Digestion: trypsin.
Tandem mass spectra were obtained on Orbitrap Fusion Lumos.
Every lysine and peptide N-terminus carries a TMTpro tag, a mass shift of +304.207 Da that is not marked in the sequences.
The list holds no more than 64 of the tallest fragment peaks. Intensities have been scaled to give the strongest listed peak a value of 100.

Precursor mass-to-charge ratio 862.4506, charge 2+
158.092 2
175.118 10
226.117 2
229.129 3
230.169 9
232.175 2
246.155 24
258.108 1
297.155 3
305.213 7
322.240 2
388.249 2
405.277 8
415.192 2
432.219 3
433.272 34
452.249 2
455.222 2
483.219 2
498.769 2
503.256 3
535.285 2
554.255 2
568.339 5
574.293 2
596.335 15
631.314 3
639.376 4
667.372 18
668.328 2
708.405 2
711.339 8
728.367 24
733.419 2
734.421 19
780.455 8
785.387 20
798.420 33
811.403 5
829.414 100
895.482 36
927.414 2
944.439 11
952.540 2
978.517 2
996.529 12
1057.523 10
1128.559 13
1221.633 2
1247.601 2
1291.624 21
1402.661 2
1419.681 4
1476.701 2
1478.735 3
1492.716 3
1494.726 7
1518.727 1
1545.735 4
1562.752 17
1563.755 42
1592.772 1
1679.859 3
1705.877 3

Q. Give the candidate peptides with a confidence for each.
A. QYALDTPGAAGEAR
Confidence in the match: high

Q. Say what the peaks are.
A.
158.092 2 y1-NH3
175.118 10 y1
226.117 2 int(PGA)
229.129 3 y2-NH3
230.169 9 ?
232.175 2 ?
246.155 24 y2
258.108 1 int(AGE)
297.155 3 int(PGAA)
305.213 7 cleaved tag
322.240 2 ?
388.249 2 ?
405.277 8 a1
415.192 2 y4-NH3
432.219 3 y4
433.272 34 b1
452.249 2 ?
455.222 2 ?
483.219 2 int(PGAAGE)
498.769 2 ?
503.256 3 y5
535.285 2 ?
554.255 2 ?
568.339 5 a2
574.293 2 y6
596.335 15 b2
631.314 3 y7
639.376 4 a3
667.372 18 b3
668.328 2 ?
708.405 2 ?
711.339 8 y8-NH3
728.367 24 y8
733.419 2 ?
734.421 19 ?
780.455 8 b4
785.387 20 ?
798.420 33 ?
811.403 5 y9-H2O
829.414 100 y9
895.482 36 b5
927.414 2 y10-NH3
944.439 11 y10
952.540 2 ?
978.517 2 b6-H2O
996.529 12 b6
1057.523 10 y11
1128.559 13 y12
1221.633 2 b9
1247.601 2 ?
1291.624 21 y13
1402.661 2 ?
1419.681 4 ?
1476.701 2 ?
1478.735 3 b12
1492.716 3 ?
1494.726 7 ?
1518.727 1 ?
1545.735 4 ?
1562.752 17 ?
1563.755 42 ?
1592.772 1 ?
1679.859 3 ?
1705.877 3 ?

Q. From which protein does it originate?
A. Probable cysteine--tRNA ligase, mitochondrial (Cars2, Q8BYM8), residues 484 to 497.

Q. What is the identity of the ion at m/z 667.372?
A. m/z 667.372: b3, the first 3 residues (QYA), charge 1+.

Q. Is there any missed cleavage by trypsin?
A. Count: 0.

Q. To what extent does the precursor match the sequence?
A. The calculated m/z is 862.4504, so the error is +0.3 ppm.